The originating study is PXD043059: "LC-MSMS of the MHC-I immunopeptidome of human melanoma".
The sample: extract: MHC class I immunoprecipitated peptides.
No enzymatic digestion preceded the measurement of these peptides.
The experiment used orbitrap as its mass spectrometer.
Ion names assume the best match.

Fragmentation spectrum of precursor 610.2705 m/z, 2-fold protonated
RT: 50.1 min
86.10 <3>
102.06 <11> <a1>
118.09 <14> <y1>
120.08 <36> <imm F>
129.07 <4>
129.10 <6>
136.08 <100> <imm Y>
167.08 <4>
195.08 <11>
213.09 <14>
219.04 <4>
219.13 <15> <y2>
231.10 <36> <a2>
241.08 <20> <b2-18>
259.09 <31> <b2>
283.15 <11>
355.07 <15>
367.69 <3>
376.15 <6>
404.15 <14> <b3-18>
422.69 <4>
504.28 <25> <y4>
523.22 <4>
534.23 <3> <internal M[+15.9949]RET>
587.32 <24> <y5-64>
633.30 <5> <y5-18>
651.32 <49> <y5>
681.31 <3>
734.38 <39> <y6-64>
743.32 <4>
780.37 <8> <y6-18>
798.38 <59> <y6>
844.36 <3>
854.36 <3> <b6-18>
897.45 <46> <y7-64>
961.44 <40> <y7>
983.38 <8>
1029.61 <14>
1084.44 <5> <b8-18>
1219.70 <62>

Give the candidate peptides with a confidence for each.
EEYFM[+15.9949]RETV
Confidence in the match: 99%
Next best: none